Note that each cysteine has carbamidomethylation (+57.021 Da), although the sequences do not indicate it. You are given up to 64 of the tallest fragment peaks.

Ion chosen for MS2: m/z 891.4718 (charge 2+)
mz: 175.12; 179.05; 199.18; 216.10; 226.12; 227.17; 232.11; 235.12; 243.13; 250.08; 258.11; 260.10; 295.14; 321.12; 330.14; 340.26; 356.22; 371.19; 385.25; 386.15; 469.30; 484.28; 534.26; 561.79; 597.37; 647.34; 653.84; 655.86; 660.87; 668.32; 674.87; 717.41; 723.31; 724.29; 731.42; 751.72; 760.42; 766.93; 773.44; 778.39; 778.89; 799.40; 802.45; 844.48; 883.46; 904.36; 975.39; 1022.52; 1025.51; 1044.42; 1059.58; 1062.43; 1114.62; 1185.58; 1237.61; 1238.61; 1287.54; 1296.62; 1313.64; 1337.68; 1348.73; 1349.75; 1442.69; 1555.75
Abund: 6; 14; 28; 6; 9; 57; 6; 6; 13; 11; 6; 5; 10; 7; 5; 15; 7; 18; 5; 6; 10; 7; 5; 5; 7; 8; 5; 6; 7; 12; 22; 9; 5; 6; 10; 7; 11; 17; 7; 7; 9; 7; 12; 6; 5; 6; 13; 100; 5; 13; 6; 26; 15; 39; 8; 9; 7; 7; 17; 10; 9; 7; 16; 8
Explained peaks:
1022.52	y9
227.17	b2
1185.58	y10
199.18	a2
674.87	b11^2+
371.19	int. LEQ
1313.64	y11
766.93	b13^2+
1442.69	y12
340.26	b3
1114.62	b9
179.05	y1
243.13	int. LE
802.45	b14^2+
668.32	y6
250.08	y2
760.42	b6
731.42	b12^2+
469.30	b4
1348.73	b11
1555.75	y13
1296.62	y11-NH3
778.39	y13^2+
356.22	int. LLE
597.37	b5
321.12	y3
484.28	int. LLEQ
235.12	int. PH
258.11	int. EQ
534.26	int. LEQY
Matches:
* LLLEQYPTRPHIAAC 0.99
Theoretical neutral mass: 1780.9294 Da | Precursor error: -0.2 ppm | Bond coverage: 10 of 14 | Protein: rRNA N(6)-adenosine-methyltransferase METTL5 (METTL5, Q9NRN9) | Position in protein: 24-38 | Protein's organism: Homo sapiens | Measured neutral mass: 1780.929 Da | Stretches of unproven order: P7-R9, P10-H11

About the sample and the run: The material is from Homo sapiens. Sample conditions: strain: K562; treatment: none (nuclear proteome); extract: nuclear extract, FASP digest; method: label-free, SAX fractionation; fraction: SAX pH 11. MS2 fragmentation method: HCD.